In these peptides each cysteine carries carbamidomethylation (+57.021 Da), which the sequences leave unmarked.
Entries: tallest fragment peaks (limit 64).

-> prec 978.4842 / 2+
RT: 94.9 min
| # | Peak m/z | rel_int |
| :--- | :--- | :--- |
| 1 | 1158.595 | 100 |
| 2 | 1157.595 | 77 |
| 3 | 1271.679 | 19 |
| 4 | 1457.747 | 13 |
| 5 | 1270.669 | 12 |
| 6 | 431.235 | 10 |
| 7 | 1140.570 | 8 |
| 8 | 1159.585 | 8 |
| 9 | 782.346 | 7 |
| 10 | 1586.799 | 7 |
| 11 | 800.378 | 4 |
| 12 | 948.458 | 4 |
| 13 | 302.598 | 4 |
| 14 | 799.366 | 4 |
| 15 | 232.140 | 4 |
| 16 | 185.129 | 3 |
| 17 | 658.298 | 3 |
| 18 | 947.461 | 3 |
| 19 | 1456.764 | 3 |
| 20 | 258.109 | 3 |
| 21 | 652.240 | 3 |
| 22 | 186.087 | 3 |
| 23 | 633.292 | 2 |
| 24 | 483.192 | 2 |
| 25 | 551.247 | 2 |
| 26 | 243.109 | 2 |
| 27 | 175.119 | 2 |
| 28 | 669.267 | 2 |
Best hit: ANGQEWLPLSNLSDAQGR
Certainty: 99%
Mods: none | Chemical formula: C83H130N26O29 | Precursor mass error: +2.1 ppm | Bond coverage: 10 of 17 | Order not shown by the fragments: A1-N2, Q4-E5, P8-L9, S10-L12, S13-D14, A15-Q16
Ions assigned: 175.119 y_1+, 232.140 y_2+, 431.235 y_4+, 633.292 y_6+, 947.461 y_9+, 1157.595 y_11+, 1270.669 y_12+, 1456.764 y_13+, 186.087 b_2+, 243.109 b_3+, 799.366 b_7+, 1140.570 y_11-NH3+, 669.267 b_6-NH3+, 782.346 b_7-NH3+, 258.109 int QE, 1158.595 y_11+ isotope

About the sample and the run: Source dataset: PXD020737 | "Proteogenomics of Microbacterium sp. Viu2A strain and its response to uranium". The sample is from Microbacterium sp. Experimental condition: strain: Viu2A. The sample was digested using trypsin. The instrument in this experiment was Q Exactive HF.